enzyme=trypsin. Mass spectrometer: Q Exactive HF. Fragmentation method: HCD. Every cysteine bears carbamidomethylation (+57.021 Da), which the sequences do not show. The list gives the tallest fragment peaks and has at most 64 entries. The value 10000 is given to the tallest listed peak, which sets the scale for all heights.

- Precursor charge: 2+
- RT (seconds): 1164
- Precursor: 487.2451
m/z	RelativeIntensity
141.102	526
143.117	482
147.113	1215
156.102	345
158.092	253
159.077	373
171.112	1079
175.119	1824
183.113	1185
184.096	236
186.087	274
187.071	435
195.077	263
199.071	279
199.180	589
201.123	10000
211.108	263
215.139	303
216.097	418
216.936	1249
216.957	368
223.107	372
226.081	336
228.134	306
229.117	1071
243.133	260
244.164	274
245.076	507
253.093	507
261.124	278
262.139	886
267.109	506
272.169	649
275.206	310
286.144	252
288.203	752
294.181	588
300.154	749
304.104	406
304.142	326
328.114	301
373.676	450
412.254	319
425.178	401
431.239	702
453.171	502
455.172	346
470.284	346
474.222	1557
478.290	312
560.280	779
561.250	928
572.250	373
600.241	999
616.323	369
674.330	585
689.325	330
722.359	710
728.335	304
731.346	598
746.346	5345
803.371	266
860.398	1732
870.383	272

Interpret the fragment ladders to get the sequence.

Precursor m/z 487.2451, charge 2+, neutral mass 972.476 Da.

y series, C-terminal residue first, counted from water plus a proton (19.018):
y1 147.113: +128.095 = K
y2 262.139: +115.026 = D
y4 474.222: +212.083 = a gap, perhaps D + P
y5 561.250: +87.028 = S
y6 674.330: +113.080 = L/I
y7 803.371: +129.041 = E
y8 860.398: +57.027 = G
Between the last y ion and the whole peptide (MH+): 113.08 = L/I

Reading from the N-terminal end, the b series starts at a proton (1.007):
b2 171.112: +170.105 = a gap, perhaps A + V, or G + L/I
b3 300.154: +129.042 = E

Sequence with mass gaps: LGELS{212.083}DK. Any L could be I.

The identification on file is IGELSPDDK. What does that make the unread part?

The gap of 212.083 is PD, calculated 212.080.
Calculated mass 972.476 Da; observed 972.476 Da.

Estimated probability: 99%
Peak identities: 143.12 a2 | 147.11 y1 | 171.11 b2 | 262.14 y2 | 300.15 b3 | 474.22 y4 | 561.25 y5 | 674.33 y6 | 803.37 y7 | 860.40 y8
Likely interfering peptide: DLGEEHFK/2 at m/z 487.73, with 229.12 b2 | 294.18 y2 | 431.24 y3 | 560.28 y4 | 689.33 y5 | 746.35 y6